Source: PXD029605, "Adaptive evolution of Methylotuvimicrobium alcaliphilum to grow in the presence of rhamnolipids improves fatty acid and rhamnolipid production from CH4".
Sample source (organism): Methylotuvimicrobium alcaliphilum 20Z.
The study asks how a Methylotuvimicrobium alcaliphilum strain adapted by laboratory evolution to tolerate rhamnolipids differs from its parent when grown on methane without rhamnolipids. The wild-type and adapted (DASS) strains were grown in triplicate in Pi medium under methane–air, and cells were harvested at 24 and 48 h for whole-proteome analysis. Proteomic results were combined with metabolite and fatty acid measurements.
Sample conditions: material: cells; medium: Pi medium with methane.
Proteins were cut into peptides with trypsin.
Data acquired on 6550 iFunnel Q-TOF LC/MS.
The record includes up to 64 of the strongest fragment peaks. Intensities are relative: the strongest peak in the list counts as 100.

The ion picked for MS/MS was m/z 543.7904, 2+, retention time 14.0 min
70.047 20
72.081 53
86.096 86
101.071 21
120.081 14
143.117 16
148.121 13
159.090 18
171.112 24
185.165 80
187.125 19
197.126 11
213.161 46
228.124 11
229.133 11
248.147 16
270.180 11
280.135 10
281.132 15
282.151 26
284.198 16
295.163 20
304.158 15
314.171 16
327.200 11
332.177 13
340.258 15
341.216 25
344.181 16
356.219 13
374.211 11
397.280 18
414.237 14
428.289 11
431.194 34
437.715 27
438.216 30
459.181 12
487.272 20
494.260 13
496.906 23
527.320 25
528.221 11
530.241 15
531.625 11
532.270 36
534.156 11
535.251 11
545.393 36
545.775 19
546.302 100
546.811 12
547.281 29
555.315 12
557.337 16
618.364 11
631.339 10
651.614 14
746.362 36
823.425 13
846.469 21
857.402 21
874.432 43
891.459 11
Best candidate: IVQDVLDER (prob. 0.99)
Formula: C46H79N13O17
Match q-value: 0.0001
Organism: Methylotuvimicrobium alcaliphilum
Stretches of unproven order: I1-V2, L6-D7, E8-R9
Annotation:
mz,ion
86.10,immonium L/I
185.17,a2
72.08,immonium V
213.16,b2
874.43,y7
746.36,y6
532.27,y4
438.22,y7²⁺ iso1
437.72,y7²⁺
527.32,a5
341.22,b3
101.07,immonium Q
857.40,y7-NH3
304.16,y2
555.32,b5
631.34,y5